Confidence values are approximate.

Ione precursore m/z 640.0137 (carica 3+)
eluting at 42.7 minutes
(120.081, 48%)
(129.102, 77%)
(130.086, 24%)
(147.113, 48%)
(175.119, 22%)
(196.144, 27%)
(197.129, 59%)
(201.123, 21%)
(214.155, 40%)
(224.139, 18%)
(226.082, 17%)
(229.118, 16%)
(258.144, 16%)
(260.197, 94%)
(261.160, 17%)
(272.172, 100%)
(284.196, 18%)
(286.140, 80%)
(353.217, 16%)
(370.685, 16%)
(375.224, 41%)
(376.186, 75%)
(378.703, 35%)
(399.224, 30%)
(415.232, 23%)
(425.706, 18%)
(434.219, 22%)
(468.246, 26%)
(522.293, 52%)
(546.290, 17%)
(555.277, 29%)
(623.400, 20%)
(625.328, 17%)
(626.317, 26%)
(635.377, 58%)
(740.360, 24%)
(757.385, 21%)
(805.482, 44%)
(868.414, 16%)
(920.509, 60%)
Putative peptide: QIKDSANQLDGILFDIK - 0.99
Elemental formula: C85H140N22O28 | Intensity explained: 75% | Bonds covered: 8 of 16 | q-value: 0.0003 | From protein: Uncharacterized protein (AA0117_g10769, A0A177DVY5) | Observed mass: 1917.019 Da | Stretches of unproven order: Q1-N7, Q8-L9, G11-I12
Labelled peaks:
m/z 120.08: Imm-F
m/z 129.10: y1-H2O+
m/z 130.09: y1-NH3+
m/z 147.11: y1+
m/z 201.12: LD-CO internal
m/z 214.16: a2+
m/z 224.14: b2-H2O+
m/z 229.12: LD internal
m/z 260.20: y2+
m/z 261.16: LF internal
m/z 284.20: GIL internal
m/z 286.14: LDG internal
m/z 353.22: b3-NH3+
m/z 370.69: b7-NH3++
m/z 375.22: y3+
m/z 376.19: LFD internal
m/z 399.22: LDGI internal
m/z 434.22: b8-H2O++
m/z 468.25: b4-NH3+
m/z 522.29: y4+
m/z 555.28: b5-NH3+
m/z 625.33: b6-H2O+
m/z 626.32: b6-NH3+
m/z 635.38: y5+
m/z 740.36: b7-NH3+
m/z 757.39: b7+
m/z 805.48: y7+
m/z 868.41: b8-NH3+
m/z 920.51: y8+

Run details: Recorded for this sample: organism: Alternaria alternata; material: resting conidia. Protease used: trypsin. Acquired on Q Exactive.